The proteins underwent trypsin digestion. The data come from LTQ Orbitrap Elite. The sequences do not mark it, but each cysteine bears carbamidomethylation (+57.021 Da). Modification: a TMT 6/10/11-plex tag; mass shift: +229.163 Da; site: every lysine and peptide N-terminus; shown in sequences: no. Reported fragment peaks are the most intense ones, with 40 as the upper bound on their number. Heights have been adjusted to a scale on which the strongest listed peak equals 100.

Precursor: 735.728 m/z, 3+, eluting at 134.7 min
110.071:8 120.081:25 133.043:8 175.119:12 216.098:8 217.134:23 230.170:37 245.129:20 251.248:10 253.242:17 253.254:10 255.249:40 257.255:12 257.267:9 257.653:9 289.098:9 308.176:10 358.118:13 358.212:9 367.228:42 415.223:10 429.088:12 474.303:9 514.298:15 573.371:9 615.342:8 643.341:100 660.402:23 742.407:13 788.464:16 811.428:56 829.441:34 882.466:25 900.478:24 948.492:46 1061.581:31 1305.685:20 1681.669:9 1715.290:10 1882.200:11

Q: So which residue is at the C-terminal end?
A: Arginine [R].

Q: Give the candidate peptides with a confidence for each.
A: HFEVSAPFICQSVLVSR
Confidence: very strong, 99%
Could also be: none in contention

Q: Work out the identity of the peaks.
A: 643.341 [b3] | 811.428 [b5-H2O] | 948.492 [y8] | 367.228 [b1] | 230.170 [whole tag] | 829.441 [b5] | 1061.581 [y9] | 882.466 [b6-H2O] | 120.081 [Imm-F] | 900.478 [b6] | 217.134 [internal-PF-CO] | 660.402 [y6] | 245.129 [internal-PF] | 1305.685 [y11] | 788.464 [y7] | 514.298 [b2] | 742.407 [b4] | 175.119 [y1] | 415.223 [b5 2+] | 474.303 [y4] | 257.653 [b2 2+] | 573.371 [y5] | 358.212 [internal-PFI] | 289.098 [internal-CQ] | 216.098 [internal-QS] | 110.071 [Imm-H] | 615.342 [a3] | 133.043 [Imm-C(cam)]

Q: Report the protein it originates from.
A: Chromosome 11 open reading frame 54 (A0A3Q2CDL4), residues 289 to 305.

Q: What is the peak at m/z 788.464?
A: m/z 788.464, ion y7, the last 7 residues (QSVLVSR), charge 1+.